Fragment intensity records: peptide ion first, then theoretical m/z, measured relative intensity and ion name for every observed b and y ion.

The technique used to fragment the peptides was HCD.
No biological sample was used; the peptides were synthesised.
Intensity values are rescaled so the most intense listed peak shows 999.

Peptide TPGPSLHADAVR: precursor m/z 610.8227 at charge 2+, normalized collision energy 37
175.12 330 y(1)
199.11 160 b(2)
256.13 60 b(3)
274.19 40 y(2)
334.68 250 y(6)^2
345.22 559 y(3)
391.22 110 y(7)^2
434.74 90 y(8)^2
438.71 10 b(9)^2
460.25 180 y(4)
483.26 549 y(9)^2
511.77 579 y(10)^2
531.29 589 y(5)
560.30 490 y(11)^2
668.35 999 y(6)
781.43 270 y(7)
868.46 340 y(8)
876.42 20 b(9)
965.52 380 y(9)
1022.54 719 y(10)
1119.59 40 y(11)

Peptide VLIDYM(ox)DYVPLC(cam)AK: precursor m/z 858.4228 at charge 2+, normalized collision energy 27
213.16 350 b(2)
218.15 40 y(2)
326.24 40 b(3)
378.18 110 y(3)
441.27 70 b(4)
556.76 20 y(9)^2
588.32 999 y(5)
604.33 20 b(5)
638.29 80 y(10)^2
687.39 140 y(6)
751.37 20 b(6)
752.35 80 y(12)^2
808.89 20 y(13)^2
850.45 90 y(7)
866.40 20 b(7)
965.48 190 y(8)
1029.46 50 b(8)
1112.51 140 y(9)
1128.53 50 b(9)
1275.57 100 y(10)
1390.60 220 y(11)
1503.69 80 y(12)

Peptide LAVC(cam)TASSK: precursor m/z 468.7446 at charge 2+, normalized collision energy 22
147.11 20 y(1)
185.13 619 b(2)
284.20 130 b(3)
321.18 50 y(3)
327.15 30 y(6)^2
376.68 669 y(7)^2
392.21 30 y(4)
412.20 70 y(8)^2
444.23 20 b(4)
493.26 130 y(5)
653.29 579 y(6)
752.36 999 y(7)
823.40 320 y(8)

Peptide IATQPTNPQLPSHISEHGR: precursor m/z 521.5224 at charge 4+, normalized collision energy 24
175.12 40 y(1)
185.13 200 b(2)
286.18 30 b(3)
340.51 50 y(9)^3
369.20 20 y(3)
414.23 150 b(4)
418.21 50 y(7)^2
453.24 999 y(12)^3
461.73 30 y(8)^2
491.25 30 y(13)^3
498.24 20 y(4)
510.25 889 y(9)^2
557.29 490 y(15)^3
566.80 450 y(10)^2
585.27 80 y(5)
599.97 30 y(16)^3
612.34 30 b(6)
630.83 70 y(11)^2
679.35 659 y(12)^2
698.36 20 y(6)
726.38 140 b(7)
736.37 200 y(13)^2
835.42 250 y(7)
951.49 50 b(9)
1019.50 60 y(9)

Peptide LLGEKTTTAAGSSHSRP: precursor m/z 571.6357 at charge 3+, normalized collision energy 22
116.07 67 y(1)
227.18 333 b(2)
292.15 100 y(5)^2
359.20 133 y(3)
364.18 166 y(7)^2
399.70 200 y(8)^2
435.21 100 y(9)^2
458.26 67 b(9)^2
493.78 166 b(10)^2
583.29 166 y(5)
586.79 233 y(12)^2
609.32 100 b(13)^2
650.83 133 y(13)^2
670.33 166 y(6)
677.85 133 b(14)^2
727.35 366 y(7)
743.87 999 y(15)^2
799.42 166 b(16)^2
800.41 200 y(16)^2
915.51 100 b(9)

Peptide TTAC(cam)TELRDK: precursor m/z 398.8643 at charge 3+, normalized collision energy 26
147.11 30 y(1)
203.10 150 b(2)
266.17 90 y(4)^2
381.21 50 y(6)^2
418.24 60 y(3)
461.23 519 y(7)^2
496.75 999 y(8)^2
531.32 130 y(4)
547.27 400 y(9)^2
660.37 110 y(5)
761.42 340 y(6)
921.45 90 y(7)